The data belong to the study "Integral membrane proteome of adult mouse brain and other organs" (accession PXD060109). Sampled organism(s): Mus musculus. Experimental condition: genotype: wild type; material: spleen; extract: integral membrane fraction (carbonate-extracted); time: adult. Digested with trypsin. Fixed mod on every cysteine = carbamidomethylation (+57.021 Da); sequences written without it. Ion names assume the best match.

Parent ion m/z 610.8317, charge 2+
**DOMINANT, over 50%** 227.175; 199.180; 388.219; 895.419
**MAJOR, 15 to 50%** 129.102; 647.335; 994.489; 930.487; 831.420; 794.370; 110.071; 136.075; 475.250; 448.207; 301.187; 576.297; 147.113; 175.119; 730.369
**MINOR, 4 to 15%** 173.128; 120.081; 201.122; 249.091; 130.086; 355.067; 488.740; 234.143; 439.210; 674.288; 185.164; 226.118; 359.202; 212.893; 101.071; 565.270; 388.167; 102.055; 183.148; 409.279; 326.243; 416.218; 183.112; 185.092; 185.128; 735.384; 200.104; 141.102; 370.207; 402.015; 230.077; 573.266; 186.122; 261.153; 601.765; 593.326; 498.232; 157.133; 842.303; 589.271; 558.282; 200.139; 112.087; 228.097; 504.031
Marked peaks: 147.113 (y1), 234.143 (y2), 388.219 (y4), 475.250 (y5), 576.297 (y6), 647.335 (y7), 794.370 (y8), 895.419 (y9), 994.489 (y10), 227.175 (b2), 326.243 (b3), 930.487 (b9), 129.102 (y1-H2O), 130.086 (y1-NH3), 370.207 (y4-H2O), 558.282 (y6-H2O), 730.369 (y8-CH4SO), 831.420 (y9-CH4SO), 439.210 (y9-H2O^2+), 488.740 (y10-H2O^2+), 409.279 (b4-H2O), 199.180 (a2), 173.128 (int(VT-CO)), 183.112 (int(VT-H2O)), 185.092 (int(SP)), 201.122 (int(VT)), 249.091 (int(TM[Oxidation]))
Candidate: ILVTM[Oxidation]ATSPGSK
How sure: 99%
Modifications: oxidation on M5
Chemical formula: C52H93N13O18S
Calculated mass: 1219.6482 Da
Bonds covered: 10 of 11
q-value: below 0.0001
Source protein: Signaling lymphocytic activation molecule (Slamf1, Q9QUM4)
Taxon: Mus musculus
Neutral mass: 1219.649 Da
Residues the ladder does not order: none